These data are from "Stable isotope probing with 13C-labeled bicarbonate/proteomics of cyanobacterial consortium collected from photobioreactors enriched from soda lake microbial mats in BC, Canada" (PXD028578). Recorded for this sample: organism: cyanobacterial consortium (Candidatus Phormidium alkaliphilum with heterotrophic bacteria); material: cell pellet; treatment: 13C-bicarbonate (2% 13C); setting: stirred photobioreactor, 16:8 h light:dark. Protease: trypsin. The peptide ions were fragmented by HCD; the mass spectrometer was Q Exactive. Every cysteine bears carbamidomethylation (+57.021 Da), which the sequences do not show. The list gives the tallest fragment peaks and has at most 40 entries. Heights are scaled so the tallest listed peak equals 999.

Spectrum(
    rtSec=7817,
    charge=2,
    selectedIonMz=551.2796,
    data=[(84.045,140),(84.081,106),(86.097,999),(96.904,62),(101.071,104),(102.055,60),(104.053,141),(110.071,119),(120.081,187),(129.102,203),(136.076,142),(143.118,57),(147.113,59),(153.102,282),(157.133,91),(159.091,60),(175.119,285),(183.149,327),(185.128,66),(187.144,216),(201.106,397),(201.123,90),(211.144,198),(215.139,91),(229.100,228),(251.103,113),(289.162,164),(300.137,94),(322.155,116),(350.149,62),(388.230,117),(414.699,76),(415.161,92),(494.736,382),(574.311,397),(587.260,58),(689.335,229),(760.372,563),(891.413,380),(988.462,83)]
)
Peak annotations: {"175.12": "y1", "289.16": "y3", "388.23": "y4", "574.31": "y5", "689.34": "y6", "760.37": "y7", "891.41": "y8", "988.46": "y9", "494.74": "y9++", "211.14": "b2", "183.15": "a2", "201.11": "PM-CO internal", "229.10": "PM internal", "300.14": "PMA internal", "415.16": "PMAD internal", "86.10": "L/I immonium", "104.05": "M immonium", "159.09": "W immonium"}
Putative peptide: LPMADWVGGR
Conf.: 0.99
Alternatives: -
Elemental formula: C49H76N14O13S | Calculated monoisotopic mass: 1100.5437 Da | Explained intensity: 67% | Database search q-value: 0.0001